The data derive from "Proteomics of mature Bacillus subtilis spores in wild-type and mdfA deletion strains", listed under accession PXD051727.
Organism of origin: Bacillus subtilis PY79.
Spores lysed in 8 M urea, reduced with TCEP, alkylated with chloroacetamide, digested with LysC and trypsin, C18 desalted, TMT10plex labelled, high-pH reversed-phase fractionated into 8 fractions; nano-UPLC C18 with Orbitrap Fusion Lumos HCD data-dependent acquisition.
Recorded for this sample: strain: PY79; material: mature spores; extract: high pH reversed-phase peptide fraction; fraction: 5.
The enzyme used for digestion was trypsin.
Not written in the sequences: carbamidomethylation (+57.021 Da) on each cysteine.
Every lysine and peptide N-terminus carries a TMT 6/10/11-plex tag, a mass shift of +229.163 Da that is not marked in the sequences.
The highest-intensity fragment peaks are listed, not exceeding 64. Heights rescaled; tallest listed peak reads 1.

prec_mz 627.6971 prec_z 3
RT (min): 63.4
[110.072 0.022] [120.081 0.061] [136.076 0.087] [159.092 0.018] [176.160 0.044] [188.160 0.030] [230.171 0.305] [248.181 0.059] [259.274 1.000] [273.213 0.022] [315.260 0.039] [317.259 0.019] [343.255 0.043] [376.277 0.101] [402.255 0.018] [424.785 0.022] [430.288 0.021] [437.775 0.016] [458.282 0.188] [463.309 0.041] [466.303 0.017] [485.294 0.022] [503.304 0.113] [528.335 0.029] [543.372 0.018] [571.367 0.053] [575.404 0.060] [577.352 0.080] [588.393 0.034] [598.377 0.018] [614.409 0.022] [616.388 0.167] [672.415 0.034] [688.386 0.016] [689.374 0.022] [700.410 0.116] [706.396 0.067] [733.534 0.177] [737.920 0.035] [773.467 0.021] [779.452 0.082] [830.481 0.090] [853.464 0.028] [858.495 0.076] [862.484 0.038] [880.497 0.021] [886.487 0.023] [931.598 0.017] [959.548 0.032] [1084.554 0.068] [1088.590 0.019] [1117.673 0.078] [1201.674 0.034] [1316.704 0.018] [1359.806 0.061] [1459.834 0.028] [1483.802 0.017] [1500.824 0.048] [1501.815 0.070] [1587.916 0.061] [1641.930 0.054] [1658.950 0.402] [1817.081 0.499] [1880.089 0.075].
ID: LDIEWM(ox)DKK
Confidence: secure
Formula: C77[13C]12H144N15[15N]3O23S
Error: +0.5 ppm
Intensity explained: 28%
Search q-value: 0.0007
Protein's organism: Bacillus subtilis
Residues the ladder does not order: none
Peak annotations: 159.092 -> Imm-W | 230.171 -> tag ion | 315.260 -> a_1 | 343.255 -> b_1 | 376.277 -> y_1 | 424.785 -> y_3(2+) | 430.288 -> a_2 | 458.282 -> b_2 | 543.372 -> a_3 | 571.367 -> b_3 | 672.415 -> a_4 | 700.410 -> b_4 | 733.534 -> y_2 | 858.495 -> a_5 | 886.487 -> b_5 | 931.598 -> y_4-CH4SO | 1084.554 -> b_7-CH4SO | 1117.673 -> y_5-CH4SO | 1359.806 -> y_7-CH4SO
Apparently also in the isolation window: TATIYM(ox)TFENSK, 3+, precursor 627.33. Ions: 402.255 -> b_2 | 463.309 -> y_2 | 503.304 -> b_3 | 577.352 -> y_3 | 616.388 -> b_4 | 706.396 -> y_4 | 779.452 -> b_5 | 853.464 -> y_5